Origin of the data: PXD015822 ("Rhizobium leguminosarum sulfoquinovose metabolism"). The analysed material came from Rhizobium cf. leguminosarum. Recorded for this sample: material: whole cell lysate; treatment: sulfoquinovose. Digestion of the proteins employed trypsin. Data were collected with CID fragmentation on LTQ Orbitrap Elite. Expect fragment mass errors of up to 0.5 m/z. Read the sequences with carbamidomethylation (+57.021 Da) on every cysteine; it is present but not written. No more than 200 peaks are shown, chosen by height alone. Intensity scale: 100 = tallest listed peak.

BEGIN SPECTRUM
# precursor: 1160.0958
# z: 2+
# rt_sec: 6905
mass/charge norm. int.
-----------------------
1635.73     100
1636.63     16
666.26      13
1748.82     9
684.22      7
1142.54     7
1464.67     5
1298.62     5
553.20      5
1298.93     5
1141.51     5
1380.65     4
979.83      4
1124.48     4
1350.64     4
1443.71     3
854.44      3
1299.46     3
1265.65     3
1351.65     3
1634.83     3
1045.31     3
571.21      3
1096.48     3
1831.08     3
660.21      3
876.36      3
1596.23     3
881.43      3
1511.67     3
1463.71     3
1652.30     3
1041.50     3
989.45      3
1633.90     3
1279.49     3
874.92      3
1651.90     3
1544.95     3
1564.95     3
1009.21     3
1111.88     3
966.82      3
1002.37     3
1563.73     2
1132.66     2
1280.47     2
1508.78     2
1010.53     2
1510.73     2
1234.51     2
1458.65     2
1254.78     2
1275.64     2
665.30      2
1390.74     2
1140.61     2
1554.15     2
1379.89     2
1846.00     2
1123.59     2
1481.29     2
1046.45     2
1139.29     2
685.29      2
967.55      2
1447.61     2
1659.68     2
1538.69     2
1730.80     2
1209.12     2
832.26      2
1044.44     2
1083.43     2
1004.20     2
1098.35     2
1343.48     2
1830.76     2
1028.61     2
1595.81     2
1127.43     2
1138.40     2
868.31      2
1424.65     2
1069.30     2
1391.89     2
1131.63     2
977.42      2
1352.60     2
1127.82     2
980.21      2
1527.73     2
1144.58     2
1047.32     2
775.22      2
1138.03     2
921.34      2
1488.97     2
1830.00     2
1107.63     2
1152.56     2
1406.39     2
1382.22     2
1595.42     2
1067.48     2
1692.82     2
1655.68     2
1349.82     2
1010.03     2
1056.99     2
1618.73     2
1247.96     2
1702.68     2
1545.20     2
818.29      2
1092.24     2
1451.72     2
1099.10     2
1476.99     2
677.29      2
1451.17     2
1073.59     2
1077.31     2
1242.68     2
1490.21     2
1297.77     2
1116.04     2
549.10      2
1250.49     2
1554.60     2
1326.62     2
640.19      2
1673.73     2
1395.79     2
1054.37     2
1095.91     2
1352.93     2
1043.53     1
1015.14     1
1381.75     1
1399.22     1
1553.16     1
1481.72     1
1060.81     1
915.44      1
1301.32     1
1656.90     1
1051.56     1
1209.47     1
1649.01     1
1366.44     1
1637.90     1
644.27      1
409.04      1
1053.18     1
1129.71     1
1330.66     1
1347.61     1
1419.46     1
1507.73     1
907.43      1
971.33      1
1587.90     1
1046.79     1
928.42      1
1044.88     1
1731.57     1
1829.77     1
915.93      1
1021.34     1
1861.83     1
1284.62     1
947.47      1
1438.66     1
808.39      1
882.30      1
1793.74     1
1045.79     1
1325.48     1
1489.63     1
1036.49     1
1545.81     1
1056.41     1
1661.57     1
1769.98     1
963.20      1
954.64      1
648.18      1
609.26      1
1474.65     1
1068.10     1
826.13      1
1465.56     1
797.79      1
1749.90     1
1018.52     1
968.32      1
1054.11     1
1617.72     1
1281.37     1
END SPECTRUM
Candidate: GTVEALLPSADIYITDWIDAR, 99%
Modified residues: none
Formula: C105H163N25O34
Error: -1.0 ppm
Share of listed intensity explained: 35%
Backbone bonds with an ion: 9 of 20
Measured neutral mass: 2318.177 Da
Fragment assignments:
ion	m/z
b6-H2O	553.20
b6	571.21
y5	660.21
b7-H2O	666.26
b7	684.22
b7 isotope	685.29
y15 2+	874.92
y7	876.36
y8	989.45
y10	1265.65
y11	1380.65
y11 isotope	1381.75
b14	1443.71
y13	1538.69
y14	1635.73
y14 isotope	1636.63
b16	1659.68
y15-H2O	1730.80
y15	1748.82
y15 isotope	1749.90
b17	1846.00